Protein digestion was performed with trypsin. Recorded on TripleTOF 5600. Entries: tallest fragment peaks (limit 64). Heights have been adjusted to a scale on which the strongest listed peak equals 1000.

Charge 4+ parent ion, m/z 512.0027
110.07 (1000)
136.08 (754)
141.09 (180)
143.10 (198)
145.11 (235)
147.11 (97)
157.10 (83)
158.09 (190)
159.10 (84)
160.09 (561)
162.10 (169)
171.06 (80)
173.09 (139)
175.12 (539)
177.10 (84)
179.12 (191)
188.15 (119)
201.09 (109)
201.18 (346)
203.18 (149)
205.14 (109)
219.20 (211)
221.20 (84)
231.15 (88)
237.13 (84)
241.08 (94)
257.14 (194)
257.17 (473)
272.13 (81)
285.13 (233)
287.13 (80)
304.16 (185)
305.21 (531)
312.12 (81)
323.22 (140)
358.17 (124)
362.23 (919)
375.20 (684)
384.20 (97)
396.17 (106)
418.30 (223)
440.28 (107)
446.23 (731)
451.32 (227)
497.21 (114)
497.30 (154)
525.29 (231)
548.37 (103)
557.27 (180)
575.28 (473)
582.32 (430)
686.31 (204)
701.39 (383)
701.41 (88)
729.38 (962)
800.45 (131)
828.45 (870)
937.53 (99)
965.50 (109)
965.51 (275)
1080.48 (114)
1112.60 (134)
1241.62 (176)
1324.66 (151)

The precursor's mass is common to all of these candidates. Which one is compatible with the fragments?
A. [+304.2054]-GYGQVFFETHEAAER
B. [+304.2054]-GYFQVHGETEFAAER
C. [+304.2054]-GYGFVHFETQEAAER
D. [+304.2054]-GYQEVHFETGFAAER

C, i.e. [+304.2054]-GYGFVHFETQEAAER.

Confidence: 0.99
Marked peaks:
110.07: imm(H)
136.08: imm(Y)
158.09: y1-NH3
173.09: int(EA-CO)
175.12: y1
201.09: int(EA)
237.13: int(VH)
257.14: int(HF-CO)
272.13: int(EAA)
285.13: int(HF)
287.13: y2-NH3
304.16: y2
305.21: intact tag
358.17: y3-NH3
362.23: b1
375.20: y3
446.23: y4
497.30: a2
525.29: b2
557.27: y5-H2O
575.28: y5
582.32: b3
686.31: y6-NH3
701.39: a4
729.38: b4
800.45: a5
828.45: b5
965.51: b6
1080.48: y9
1112.60: b7
1241.62: b8
1324.66: b9-H2O